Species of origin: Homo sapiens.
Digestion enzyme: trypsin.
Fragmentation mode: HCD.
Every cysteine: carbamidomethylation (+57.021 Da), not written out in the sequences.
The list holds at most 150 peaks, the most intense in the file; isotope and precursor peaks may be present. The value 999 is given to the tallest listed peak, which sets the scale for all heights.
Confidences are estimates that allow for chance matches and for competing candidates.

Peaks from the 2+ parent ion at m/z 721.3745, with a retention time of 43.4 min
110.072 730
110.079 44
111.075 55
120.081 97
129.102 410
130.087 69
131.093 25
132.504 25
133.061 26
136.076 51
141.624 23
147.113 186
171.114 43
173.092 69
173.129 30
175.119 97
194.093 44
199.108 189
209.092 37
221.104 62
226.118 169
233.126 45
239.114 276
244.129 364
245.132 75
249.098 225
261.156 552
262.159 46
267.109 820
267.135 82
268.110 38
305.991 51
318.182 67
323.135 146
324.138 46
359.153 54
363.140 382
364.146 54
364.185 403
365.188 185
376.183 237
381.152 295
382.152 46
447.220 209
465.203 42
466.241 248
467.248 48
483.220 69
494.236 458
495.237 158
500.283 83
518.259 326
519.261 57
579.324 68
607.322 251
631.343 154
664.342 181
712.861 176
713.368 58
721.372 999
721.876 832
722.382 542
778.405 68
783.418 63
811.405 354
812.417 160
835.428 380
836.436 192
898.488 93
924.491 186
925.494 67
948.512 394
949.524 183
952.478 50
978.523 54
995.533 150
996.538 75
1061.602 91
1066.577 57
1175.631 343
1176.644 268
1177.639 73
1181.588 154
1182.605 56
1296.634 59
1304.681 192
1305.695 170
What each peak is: y1+ at 147.11 | y2+ at 261.16 | y3+ at 376.18 | y4+ at 447.22 | y5+ at 518.26 | y6+ at 631.34 | y7+ at 778.41 | y8+ at 835.43 | y9+ at 948.51 | y10+ at 1061.60 | y11+ at 1175.63 | y12+ at 1304.68 | b2+ at 267.11 | b3+ at 381.15 | b4+ at 494.24 | b5+ at 607.32 | b6+ at 664.34 | b7+ at 811.41 | b8+ at 924.49 | b9+ at 995.53 | b10+ at 1066.58 | b11+ at 1181.59 | y1-H2O+ at 129.10 | y1-NH3+ at 130.09 | y2-NH3+ at 244.13 | y3-NH3+ at 359.15 | y9-NH3++ at 466.24 | y11-H2O++ at 579.32 | b2-H2O+ at 249.10 | b3-H2O+ at 363.14 | b9-NH3+ at 978.52 | a2+ at 239.11 | a7+ at 783.42 | precursor-NH3++ at 712.86 | precursor++ at 721.37 | int. LG at 171.11 | int. LGF at 318.18 | immonium H at 110.07 | immonium F at 120.08 | immonium H isotope at 111.08 | y2-NH3+ isotope at 245.13 | y2+ isotope at 262.16 | b2+ isotope at 268.11 | b3-H2O+ isotope at 364.15 | b3+ isotope at 382.15 | b4+ isotope at 495.24 | y5+ isotope at 519.26 | precursor-NH3++ isotope at 713.37 | precursor++ isotope at 721.88 | precursor++ 2nd isotope at 722.38 | y8+ isotope at 836.44 | b8+ isotope at 925.49 | b9+ isotope at 996.54 | y11+ isotope at 1176.64 | y11+ 2nd isotope at 1177.64 | y12+ isotope at 1305.70
Rank 1: HENILGFIAADNK, 0.99
Calculated mass: 1440.7361 Da
Observed mass: 1440.734 Da